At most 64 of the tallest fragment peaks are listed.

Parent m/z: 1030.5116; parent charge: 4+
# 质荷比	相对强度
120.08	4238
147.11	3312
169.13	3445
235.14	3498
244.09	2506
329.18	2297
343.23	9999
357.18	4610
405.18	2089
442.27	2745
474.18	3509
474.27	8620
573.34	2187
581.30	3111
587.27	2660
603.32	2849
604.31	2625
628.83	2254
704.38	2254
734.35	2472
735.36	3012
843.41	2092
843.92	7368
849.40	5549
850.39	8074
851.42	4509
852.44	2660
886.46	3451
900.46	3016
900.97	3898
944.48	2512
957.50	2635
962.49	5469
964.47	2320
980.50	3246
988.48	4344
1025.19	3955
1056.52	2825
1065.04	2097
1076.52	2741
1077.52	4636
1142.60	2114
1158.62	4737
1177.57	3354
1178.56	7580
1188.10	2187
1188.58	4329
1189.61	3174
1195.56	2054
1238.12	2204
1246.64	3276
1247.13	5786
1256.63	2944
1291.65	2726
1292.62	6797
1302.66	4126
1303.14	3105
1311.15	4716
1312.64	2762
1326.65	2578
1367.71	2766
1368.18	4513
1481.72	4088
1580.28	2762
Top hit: YVGGVSANTLPVPMMNIINGGSHSDAPIAFQEFMVMPVK - high, 90%
Precursor error: +0.9 ppm
Share of listed intensity explained: 33%
Cleavages seen: 11 of 38
Precursor neutral mass: 4118.017 Da
Fragment ions: {"120.08": "immonium F", "147.11": "y1", "235.14": "a2", "329.18": "int NTL", "343.23": "y3", "405.18": "int FQE", "474.18": "int PMMN", "474.27": "y4", "573.34": "y5", "587.27": "int PMMNI", "704.38": "y6", "849.40": "b9", "944.48": "b10-H2O", "962.49": "b10", "980.50": "y8", "1158.62": "b12", "1188.10": "y22 2+", "1292.62": "y24-H2O 2+", "1326.65": "y11"}

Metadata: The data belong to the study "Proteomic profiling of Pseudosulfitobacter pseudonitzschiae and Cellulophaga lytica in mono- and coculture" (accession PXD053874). Organisms in this study: Cellulophaga lytica and Pseudosulfitobacter pseudonitzschiae. Sample details: material: cells from agar colonies; medium: RMAR agar (1.2% agar). Cleaved with trypsin. Peptides were fragmented with HCD and the spectra were recorded on Orbitrap Exploris 480.